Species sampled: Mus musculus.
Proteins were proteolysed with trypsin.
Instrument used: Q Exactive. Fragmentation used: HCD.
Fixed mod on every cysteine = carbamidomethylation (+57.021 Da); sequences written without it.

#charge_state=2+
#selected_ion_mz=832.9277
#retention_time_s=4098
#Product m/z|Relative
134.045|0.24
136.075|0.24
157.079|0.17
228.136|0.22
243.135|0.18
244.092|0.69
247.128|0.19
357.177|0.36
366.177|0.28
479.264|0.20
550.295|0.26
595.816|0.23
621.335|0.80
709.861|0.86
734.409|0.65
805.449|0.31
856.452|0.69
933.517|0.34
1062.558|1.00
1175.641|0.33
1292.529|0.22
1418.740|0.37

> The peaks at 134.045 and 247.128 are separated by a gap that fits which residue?
The match is leucine or isoleucine (L/I): gap 113.083, residue mass 113.084.

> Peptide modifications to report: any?
Modifications to report: none.

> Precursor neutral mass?
The value is 1663.841 Da, the product of (m/z − 1.00728) and 2.

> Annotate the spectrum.
134.05 (y1 +D), 247.13 (y2 +L), 366.18 (b3 +VEH), 479.26 (b4 +I), 550.30 (b5 +A), 621.34 (b6 +A), 734.41 (b7 +L), 805.45 (b8 +A), 933.52 (b9 +Q), 1062.56 (b10 +E), 1175.64 (b11 +L), 1418.74 (b13 +NE), 709.86 (b13^2+), 228.14 (internal-LN), 243.14 (internal-EL), 244.09 (internal-NE), 357.18 (internal-ELN)

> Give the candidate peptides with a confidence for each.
{"VEHIAALAQELNELD": "99%"}

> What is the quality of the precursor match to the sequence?
Computed m/z 832.9281, giving -0.5 ppm error.

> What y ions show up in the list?
y1 and y2.

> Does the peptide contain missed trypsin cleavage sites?
Missed cleavages: none.